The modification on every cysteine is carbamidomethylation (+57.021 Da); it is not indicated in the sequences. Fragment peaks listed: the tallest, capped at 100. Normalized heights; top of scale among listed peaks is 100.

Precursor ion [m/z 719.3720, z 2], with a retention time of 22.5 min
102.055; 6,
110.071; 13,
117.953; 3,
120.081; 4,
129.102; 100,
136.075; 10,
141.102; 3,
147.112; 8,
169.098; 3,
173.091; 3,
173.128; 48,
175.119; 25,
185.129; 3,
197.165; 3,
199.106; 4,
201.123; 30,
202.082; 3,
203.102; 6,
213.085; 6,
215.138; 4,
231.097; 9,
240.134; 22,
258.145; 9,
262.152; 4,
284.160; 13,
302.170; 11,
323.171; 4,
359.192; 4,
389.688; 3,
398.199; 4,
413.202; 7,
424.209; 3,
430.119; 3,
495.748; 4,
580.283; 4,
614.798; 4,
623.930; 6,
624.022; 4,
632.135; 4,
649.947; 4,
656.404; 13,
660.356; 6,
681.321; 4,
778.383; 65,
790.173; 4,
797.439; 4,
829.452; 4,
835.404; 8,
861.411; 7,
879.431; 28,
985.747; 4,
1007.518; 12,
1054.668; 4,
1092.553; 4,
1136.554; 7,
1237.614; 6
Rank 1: SLTEKTPTGNFSR (99%)
PTMs: none
Elemental formula: C61H100N18O22
Share of listed intensity explained: 60%
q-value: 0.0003
Taxon: Mus musculus
Measured neutral mass: 1436.729 Da
Residues the ladder does not order: S1-L2, G9-F11
Peak identities:
778.383  y7
173.128  a2
201.123  b2
879.431  y8
175.119  y1
240.134  internal EK-H2O
284.160  b3-H2O
1007.518  y9
302.170  b3
258.145  internal EK
231.097  internal TE
413.202  b4-H2O
861.411  y8-H2O
1136.554  y10
1237.614  y11
203.102  internal TE-CO
213.085  internal TE-H2O
660.356  b6
102.055  E immonium
215.138  internal LT
359.192  internal TEK
681.321  y6
580.283  y5
262.152  y2
199.106  internal TP
495.748  y9-NH3++
120.081  F immonium

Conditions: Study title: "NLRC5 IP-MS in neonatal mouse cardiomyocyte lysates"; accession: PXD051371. Species sampled: Mus musculus. The protein sample was treated with trypsin for digestion. For these measurements the instrument was Q Exactive HF and fragmentation was done by HCD.